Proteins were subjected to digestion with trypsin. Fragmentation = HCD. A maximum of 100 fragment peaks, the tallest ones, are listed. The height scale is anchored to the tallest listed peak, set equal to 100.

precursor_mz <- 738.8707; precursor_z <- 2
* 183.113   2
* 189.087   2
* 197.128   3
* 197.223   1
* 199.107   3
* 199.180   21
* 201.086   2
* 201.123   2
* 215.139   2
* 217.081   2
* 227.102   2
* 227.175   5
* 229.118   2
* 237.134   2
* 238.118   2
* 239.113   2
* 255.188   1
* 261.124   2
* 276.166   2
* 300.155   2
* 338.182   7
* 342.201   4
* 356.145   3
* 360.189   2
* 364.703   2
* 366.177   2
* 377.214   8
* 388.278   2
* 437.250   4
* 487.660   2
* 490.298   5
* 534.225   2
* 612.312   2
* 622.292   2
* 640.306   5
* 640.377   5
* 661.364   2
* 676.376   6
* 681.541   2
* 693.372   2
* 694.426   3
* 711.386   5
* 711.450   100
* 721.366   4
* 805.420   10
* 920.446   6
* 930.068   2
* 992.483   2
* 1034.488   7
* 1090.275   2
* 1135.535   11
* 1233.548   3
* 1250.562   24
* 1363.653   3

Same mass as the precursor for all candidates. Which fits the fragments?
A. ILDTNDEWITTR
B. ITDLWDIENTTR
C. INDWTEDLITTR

It's A: ILDTNDEWITTR.

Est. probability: 99%
Explained peaks: 276.166 [y2]; 377.214 [y3]; 490.298 [y4]; 676.376 [y5]; 805.420 [y6]; 920.446 [y7]; 1034.488 [y8]; 1135.535 [y9]; 1250.562 [y10]; 1363.653 [y11]; 227.175 [b2]; 342.201 [b3]; 360.189 [y3-NH3]; 199.180 [a2]